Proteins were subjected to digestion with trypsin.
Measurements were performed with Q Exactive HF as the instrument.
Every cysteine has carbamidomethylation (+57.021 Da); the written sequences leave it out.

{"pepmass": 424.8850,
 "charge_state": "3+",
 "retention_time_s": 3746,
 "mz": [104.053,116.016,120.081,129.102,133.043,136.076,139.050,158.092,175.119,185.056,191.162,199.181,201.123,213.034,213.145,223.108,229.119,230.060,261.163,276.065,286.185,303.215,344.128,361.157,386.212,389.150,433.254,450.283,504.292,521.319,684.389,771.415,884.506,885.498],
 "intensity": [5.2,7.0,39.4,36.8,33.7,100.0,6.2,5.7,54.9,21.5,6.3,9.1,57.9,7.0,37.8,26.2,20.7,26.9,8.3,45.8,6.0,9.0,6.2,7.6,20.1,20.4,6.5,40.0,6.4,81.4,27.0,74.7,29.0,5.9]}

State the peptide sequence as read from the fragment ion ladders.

The precursor ion at m/z 424.8850 carries charge 3+, so its neutral mass is 1271.633 Da.

y series | from C-terminus | start H2O + H+ (19.018):
y1 175.119: +156.101 = R
y2 303.215: +128.096 = K
y3 450.283: +147.068 = F
y4 521.319: +71.036 = A
y5 684.389: +163.070 = Y
y6 771.415: +87.026 = S
y7 884.506: +113.091 = L/I
Going from the last y ion to the whole peptide (MH+): 388.13 = residues not identified by this step

b-ion ladder, read starting at the N-terminus, from a single proton (1.007):
b2 276.065: +275.058 = a gap that could be C(+57.02) + D
b3 389.150: +113.085 = L/I

The steps fix <gap 275.058>LLSYAFKR, where a mass stands for residues that they leave open. L is written for L/I.

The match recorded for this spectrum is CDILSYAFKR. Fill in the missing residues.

The gap of 275.058 is C[Carbamidomethyl]D, calculated 275.058.
The peptide's calculated mass is 1271.633 Da.

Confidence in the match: very strong
Fragment matches: 175.119 y1; 303.215 y2; 450.283 y3; 521.319 y4; 261.163 y4^2+; 684.389 y5; 771.415 y6; 386.212 y6^2+; 884.506 y7; 276.065 b2; 389.150 b3; 158.092 y1-NH3; 286.185 y2-NH3; 433.254 y3-NH3; 504.292 y4-NH3; 133.043 a1; 361.157 a3; 201.123 internal LS; 229.119 internal DI; 120.081 imm(F); 136.076 imm(Y)